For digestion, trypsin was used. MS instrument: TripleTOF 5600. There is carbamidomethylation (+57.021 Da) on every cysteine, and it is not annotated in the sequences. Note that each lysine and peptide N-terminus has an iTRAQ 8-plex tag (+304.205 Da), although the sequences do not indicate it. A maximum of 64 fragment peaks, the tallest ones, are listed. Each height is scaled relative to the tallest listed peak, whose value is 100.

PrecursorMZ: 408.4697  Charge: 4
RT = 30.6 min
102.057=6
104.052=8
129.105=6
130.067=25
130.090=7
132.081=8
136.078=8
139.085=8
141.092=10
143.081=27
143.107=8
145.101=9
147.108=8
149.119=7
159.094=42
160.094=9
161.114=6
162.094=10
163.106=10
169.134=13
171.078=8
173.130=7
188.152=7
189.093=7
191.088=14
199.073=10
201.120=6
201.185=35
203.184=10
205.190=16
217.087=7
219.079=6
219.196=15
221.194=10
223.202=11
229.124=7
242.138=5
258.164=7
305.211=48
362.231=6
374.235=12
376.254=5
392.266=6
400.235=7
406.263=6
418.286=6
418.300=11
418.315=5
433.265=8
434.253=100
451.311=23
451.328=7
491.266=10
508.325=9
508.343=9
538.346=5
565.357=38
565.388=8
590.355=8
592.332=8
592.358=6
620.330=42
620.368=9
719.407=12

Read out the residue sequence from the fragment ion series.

The uncharged mass of the precursor at m/z 408.4697 (4+) is 1629.850 Da.

From the C-terminus, the y series, with water plus one proton (19.018) as its origin:
y1 451.311: +432.293 = K(+304.21)
y2 508.343: +57.032 = G
y3 565.357: +57.014 = G
Between the last y ion and the whole peptide (MH+): 1065.50 = residues left unassigned

Take a proton (1.007) as the start and read the b series from the N-terminus:
b1 434.253: +433.246 = E with the terminal +304.21
b2 620.330: +186.077 = W
b3 719.407: +99.077 = V

Given the precursor mass, the b ion at 719.407 and the y ion at 565.357 break bonds that are 347.10 apart: residues left unassigned

Putting the steps together: EWV[gap 347.10]GGK. This is not a full sequence.

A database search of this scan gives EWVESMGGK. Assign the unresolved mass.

347.10: ESM, 347.115 by calculation
Whole peptide: calculated 1629.865 Da, measured 1629.850.

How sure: 98%
Peak labels: [(104.052, "imm. M"), (159.094, "imm. W"), (305.211, "intact tag"), (406.263, "a1"), (434.253, "b1"), (451.311, "y1"), (508.343, "y2"), (565.357, "y3"), (592.332, "a2"), (620.330, "b2"), (719.407, "b3")]